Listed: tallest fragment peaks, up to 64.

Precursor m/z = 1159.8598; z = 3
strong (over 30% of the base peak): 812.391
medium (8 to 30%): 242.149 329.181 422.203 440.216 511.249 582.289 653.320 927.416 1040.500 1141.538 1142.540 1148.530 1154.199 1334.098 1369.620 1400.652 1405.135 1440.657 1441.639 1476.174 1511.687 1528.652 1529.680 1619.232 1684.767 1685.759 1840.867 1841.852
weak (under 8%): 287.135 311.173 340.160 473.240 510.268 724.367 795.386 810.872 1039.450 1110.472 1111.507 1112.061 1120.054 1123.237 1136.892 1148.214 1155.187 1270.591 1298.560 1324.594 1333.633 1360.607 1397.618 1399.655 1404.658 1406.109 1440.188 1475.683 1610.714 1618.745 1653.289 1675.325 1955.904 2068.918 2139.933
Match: QLSQAAAAAATNHTADN(deam)GVGVEEETLDPNQYYK
Match confidence: 0.70
Other possibilities: QLSQAAAAAATN(deam)HTADNGVGVEEETLDPNQYYK, 0.10
Same sequence; the site is what is uncertain.
Peak assignments for the first candidate: 242.149 = b2 | 287.135 = int. SQA | 311.173 = b3-18 | 329.181 = b3 | 340.160 = int. PNQ | 440.216 = b4-17 | 473.240 = y3 | 510.268 = b5-18 | 511.249 = b5-17 | 582.289 = b6-17 | 653.320 = b7-17 | 724.367 = b8-17 | 795.386 = b9-17 | 810.872 = b17-17(2+) | 812.391 = y6 | 927.416 = y7 | 1040.500 = y8 | 1141.538 = y9 | 1142.540 = y9 13C | 1154.199 = parent-17(3+) | 1270.591 = y10 | 1324.594 = b27-18(2+) | 1333.633 = b27(2+) | 1360.607 = y25-17(2+) | 1399.655 = y11 | 1400.652 = y11 13C | 1404.658 = y26(2+) | 1475.683 = y28(2+) | 1528.652 = y12 | 1610.714 = y13-17 | 1618.745 = y31(2+) | 1684.767 = y14 | 1685.759 = y14 13C | 1840.867 = y16 | 1955.904 = y17

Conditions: Source organism: Cricetulus griseus. The sample: strain: CHO-K1 (monoclonal antibody producing); material: cells; medium: SFM-II; treatment: temperature shift to 31 °C. The peptides come from proteins digested with trypsin. Instrument = Orbitrap Eclipse; fragmentation = HCD.